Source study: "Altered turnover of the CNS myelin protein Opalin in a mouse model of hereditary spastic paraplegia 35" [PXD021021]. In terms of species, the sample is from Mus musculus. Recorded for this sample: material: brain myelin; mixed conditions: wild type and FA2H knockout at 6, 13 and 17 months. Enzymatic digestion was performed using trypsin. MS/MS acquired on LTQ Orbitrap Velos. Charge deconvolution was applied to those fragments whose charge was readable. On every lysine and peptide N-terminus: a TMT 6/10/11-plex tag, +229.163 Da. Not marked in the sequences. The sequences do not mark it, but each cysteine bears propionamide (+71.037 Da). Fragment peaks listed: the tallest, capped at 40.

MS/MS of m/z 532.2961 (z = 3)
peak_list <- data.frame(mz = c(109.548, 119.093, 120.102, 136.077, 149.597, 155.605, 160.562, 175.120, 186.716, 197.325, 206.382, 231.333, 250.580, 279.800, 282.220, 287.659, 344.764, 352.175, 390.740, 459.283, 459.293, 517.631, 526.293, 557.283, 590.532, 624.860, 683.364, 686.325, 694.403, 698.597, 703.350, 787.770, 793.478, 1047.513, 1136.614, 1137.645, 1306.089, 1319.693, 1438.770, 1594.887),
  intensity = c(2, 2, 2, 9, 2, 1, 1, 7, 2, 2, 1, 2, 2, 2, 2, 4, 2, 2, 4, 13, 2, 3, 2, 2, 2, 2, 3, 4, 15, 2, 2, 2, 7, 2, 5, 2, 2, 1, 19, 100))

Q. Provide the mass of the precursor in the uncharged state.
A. 1593.866 Da, calculated as (m/z − 1.00728) × 3.

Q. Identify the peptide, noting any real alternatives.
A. TTVYVVEDQRR
How sure: 99%

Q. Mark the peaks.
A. 136.077 imm(Y); 175.120 y1; 287.659 y4^2; 459.283 y3; 526.293 precursor-H2O^3; 557.283 y4-NH3; 686.325 y5-NH3; 694.403 b4; 703.350 y5; 793.478 b5; 1136.614 b8; 1594.887 precursor

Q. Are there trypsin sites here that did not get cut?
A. Uncut after R10; total 1.

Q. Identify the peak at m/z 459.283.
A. The signal at m/z 459.283 is annotated y3: the last 3 residues (QRR), charge 1+.

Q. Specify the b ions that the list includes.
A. b4, b5 and b8.

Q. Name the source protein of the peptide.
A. Cysteine-rich and transmembrane domain-containing protein 1 (Cystm1, Q8K353), residues 68 to 78.